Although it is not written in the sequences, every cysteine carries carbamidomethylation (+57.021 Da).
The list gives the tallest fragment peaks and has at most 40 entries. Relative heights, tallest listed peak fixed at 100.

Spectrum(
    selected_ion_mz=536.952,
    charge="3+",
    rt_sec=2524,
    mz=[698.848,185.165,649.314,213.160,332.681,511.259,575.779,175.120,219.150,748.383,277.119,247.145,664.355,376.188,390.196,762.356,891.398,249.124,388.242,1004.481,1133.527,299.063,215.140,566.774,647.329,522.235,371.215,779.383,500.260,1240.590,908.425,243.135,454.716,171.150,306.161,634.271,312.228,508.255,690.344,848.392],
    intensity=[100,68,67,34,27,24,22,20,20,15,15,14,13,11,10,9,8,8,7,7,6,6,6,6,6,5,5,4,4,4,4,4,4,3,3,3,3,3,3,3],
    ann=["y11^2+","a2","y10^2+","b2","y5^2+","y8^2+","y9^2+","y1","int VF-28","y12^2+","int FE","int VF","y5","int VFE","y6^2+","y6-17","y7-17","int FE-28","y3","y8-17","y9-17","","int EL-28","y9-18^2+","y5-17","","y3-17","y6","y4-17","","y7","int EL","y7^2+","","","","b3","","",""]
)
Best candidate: LVVFELEN[+0.9840]FQ[+0.9840]GRR
Estimated confidence: 99%
Next best: none close
Molecular formula: C73H113N19O22
Monoisotopic mass: 1607.8308 Da
Explained intensity: 94%
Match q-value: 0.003
Neutral mass: 1607.834 Da

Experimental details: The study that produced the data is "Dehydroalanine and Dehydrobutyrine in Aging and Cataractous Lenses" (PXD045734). The sample was sourced from Homo sapiens. Recorded for this sample: material: lens fiber cells; extract: urea-insoluble fraction. Digest: trypsin. Fragmentation: HCD; instrument: Q Exactive.